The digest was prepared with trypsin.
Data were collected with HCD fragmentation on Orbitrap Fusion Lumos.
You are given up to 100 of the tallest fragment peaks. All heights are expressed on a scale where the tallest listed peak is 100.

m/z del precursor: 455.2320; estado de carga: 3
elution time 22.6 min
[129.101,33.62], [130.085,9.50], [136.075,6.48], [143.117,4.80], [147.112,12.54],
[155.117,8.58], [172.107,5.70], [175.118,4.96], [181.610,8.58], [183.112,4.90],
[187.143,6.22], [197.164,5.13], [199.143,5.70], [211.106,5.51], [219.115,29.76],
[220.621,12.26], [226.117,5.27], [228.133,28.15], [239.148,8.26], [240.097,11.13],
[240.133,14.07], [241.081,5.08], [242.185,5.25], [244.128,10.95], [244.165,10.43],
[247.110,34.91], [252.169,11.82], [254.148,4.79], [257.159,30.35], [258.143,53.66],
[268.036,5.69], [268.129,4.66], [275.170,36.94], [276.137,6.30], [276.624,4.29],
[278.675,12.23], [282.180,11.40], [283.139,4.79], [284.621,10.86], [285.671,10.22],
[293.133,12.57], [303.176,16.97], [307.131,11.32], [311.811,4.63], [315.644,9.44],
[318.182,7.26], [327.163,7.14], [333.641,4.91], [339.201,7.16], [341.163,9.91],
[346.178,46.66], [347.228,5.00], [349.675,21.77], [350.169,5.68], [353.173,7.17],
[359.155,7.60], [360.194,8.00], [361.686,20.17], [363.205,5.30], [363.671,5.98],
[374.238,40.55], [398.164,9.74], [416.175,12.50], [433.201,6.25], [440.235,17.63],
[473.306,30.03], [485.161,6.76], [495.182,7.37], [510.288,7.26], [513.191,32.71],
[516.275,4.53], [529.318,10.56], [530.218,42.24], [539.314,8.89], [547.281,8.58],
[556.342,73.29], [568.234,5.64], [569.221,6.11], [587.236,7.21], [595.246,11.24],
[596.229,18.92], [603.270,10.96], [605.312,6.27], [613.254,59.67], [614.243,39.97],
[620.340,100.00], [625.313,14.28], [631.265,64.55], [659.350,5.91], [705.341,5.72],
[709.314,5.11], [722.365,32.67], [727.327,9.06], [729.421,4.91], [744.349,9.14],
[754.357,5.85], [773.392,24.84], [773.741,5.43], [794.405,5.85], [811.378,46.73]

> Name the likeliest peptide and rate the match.
KDDGNTIM[Oxidation]VVQK [very strong, 99%]

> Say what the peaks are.
129.10  y1-H2O
130.09  y1-NH3
147.11  y1
226.12  b2-H2O
244.13  b2
257.16  y2-H2O
258.14  y2-NH3
275.17  y2
307.13  b6-H2O^2
346.18  internal M[Oxidation]VV
359.16  b3
360.19  internal IM[Oxidation]V
363.67  b7-H2O^2
374.24  y3
398.16  b4-H2O
416.18  b4
473.31  y4
513.19  b5-NH3
530.22  b5
556.34  y5-CH4SO
603.27  a6
613.25  b6-H2O
614.24  b6-NH3
620.34  y5
631.27  b6
727.33  b7-NH3
744.35  b7

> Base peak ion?
mz=620.340; ion=y5; description=the last 5 residues (MVVQK), charge 1+

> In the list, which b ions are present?
b2, b3, b4, b5, b6 and b7.

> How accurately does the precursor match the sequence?
The error is -5.2 ppm relative to the theoretical m/z of 455.2344.